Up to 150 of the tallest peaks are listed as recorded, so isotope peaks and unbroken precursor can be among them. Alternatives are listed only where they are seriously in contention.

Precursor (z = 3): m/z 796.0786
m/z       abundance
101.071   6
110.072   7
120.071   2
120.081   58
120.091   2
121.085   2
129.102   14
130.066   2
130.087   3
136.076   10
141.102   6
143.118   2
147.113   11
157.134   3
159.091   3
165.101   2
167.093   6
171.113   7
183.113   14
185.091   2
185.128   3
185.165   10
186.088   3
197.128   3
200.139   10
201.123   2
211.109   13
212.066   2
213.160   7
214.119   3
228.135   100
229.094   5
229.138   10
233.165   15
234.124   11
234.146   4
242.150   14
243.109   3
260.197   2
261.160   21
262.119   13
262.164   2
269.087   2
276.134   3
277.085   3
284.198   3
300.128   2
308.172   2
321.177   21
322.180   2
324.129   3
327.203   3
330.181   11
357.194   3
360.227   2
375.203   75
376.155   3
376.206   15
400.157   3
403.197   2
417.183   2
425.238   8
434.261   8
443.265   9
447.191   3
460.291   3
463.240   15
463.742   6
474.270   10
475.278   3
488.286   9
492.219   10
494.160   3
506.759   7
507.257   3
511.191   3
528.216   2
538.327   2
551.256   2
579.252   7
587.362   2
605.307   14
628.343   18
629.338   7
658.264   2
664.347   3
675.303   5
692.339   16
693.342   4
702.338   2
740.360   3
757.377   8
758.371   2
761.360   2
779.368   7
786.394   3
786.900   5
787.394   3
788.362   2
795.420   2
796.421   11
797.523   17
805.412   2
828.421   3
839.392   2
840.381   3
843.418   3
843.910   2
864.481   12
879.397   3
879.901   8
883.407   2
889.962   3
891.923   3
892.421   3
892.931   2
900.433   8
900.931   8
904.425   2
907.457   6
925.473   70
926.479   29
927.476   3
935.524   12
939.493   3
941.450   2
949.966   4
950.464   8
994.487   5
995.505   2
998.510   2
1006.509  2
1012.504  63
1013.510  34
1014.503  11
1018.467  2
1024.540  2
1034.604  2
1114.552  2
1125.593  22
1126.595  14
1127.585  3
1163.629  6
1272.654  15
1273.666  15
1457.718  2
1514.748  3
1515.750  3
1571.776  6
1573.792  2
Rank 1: INFLVNNGGGQFLSPAEHISSKG
Chance of being right: 0.99
Could also be: none
Precursor error: +2.6 ppm
Cleavages seen: 15 of 22
From protein: Peroxisomal trans-2-enoyl-CoA reductase (PECR, Q9BY49)
Location: 101-123
Precursor neutral mass: 2385.214 Da
Annotation: 628.34 y6, 757.38 y7, 828.42 y8, 925.47 y9, 463.24 y9^2+, 1012.50 y10, 506.76 y10^2+, 1125.59 y11, 1272.65 y12, 1457.72 y14, 1514.75 y15, 1571.78 y16, 786.39 y16^2+, 843.42 y17^2+, 900.43 y18^2+, 949.97 y19^2+, 1006.51 y20^2+, 228.14 b2, 375.20 b3, 488.29 b4, 587.36 b5, 1114.55 b11, 740.36 y7-17, 907.46 y9-18, 994.49 y10-18, 692.34 y13-17^2+, 891.92 y18-17^2+, 941.45 y19-17^2+, 211.11 b2-17, 357.19 b3-18, 200.14 a2, 460.29 a4, 183.11 int. LS-18, 185.09 int. SP, 185.17 int. LV-28, 186.09 int. GQ, 201.12 int. LS, 213.16 int. LV, 214.12 int. VN, 229.09 int. NN, 233.17 int. FL-28, 234.12 int. NF-28, 243.11 int. GGQ, 261.16 int. FL, 262.12 int. NF, 276.13 int. QF, 300.13 int. GGGQ, 327.20 int. LVN, 360.23 int. FLV, 474.27 int. NFLV, 101.07 imm. Q, 110.07 imm. H, 120.08 imm. F, 121.09 imm. F iso1, 229.14 b2 iso1, 262.16 int. FL iso1, 376.21 b3 iso1, 463.74 y9^2+ iso1, 507.26 y10^2+ iso1, 786.90 y16^2+ iso1, 787.39 y16^2+ iso2, 892.42 y18-17^2+ iso1, 900.93 y18^2+ iso1, 926.48 y9 iso1, 927.48 y9 iso2, 1013.51 y10 iso1, 1126.60 y11 iso1, 1273.67 y12 iso1, 1515.75 y15 iso1

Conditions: Taxon: Homo sapiens. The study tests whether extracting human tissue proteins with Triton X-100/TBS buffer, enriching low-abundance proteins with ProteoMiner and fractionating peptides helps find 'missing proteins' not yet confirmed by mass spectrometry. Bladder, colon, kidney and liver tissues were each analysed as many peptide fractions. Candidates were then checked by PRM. The sample: material: liver tissue; method: LC-MS/MS, Q Exactive HF. The data were collected using HCD fragmentation.